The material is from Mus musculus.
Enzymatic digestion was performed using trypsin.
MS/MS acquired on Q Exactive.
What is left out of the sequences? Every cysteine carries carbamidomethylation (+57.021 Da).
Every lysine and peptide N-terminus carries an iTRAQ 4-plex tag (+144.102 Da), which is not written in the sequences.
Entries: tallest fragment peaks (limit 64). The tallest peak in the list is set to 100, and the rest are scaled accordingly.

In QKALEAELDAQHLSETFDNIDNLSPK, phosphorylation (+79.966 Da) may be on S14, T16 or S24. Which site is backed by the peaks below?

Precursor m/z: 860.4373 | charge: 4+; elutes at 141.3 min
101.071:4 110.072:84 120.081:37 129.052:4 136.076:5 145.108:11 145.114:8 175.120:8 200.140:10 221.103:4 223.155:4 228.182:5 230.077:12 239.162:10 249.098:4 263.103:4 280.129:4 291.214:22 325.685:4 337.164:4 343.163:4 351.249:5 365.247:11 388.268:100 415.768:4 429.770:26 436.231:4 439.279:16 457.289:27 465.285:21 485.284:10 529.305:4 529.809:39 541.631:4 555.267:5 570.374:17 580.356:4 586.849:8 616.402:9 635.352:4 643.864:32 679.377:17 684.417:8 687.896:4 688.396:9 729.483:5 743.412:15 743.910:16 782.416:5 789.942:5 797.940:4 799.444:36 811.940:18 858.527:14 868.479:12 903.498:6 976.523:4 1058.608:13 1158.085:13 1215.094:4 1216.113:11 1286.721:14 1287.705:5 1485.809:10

The site is S24: QKALEAELDAQHLSETFDNIDNLS[+79.9663]PK. The modification must be on S24, not on T16, to fit y3 at 555.267 and b18++ at 1158.085. Supporting ion data: y3 at 555.267, b15++ at 976.523 and b18++ at 1158.085. Fit: S24, not S14.

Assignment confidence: 99%
Explained peaks: imm(Q) (101.071); imm(H) (110.072); imm(F) (120.081); cleaved tag (145.108); int(DN) (230.077); int(FD) (263.103); y1 (291.214); int(AQH) (337.164); int(DNI) (343.163); b4++ (365.247); y2 (388.268); b5++ (429.770); y3-H3PO4 (457.289); b6++ (465.285); b7++ (529.809); b12+++ (541.631); y3 (555.267); y4-H3PO4 (570.374); b3 (616.402); b9-NH3++ (635.352); b9++ (643.864); b10++ (679.377); y5-H3PO4 (684.417); b4 (729.483); b11++ (743.412); b11++ 13C (743.910); y6-H3PO4 (799.444); b12++ (811.940); b5 (858.527); b13++ (868.479); b15++ (976.523); b7 (1058.608); b18++ (1158.085); b9 (1286.721); b11 (1485.809)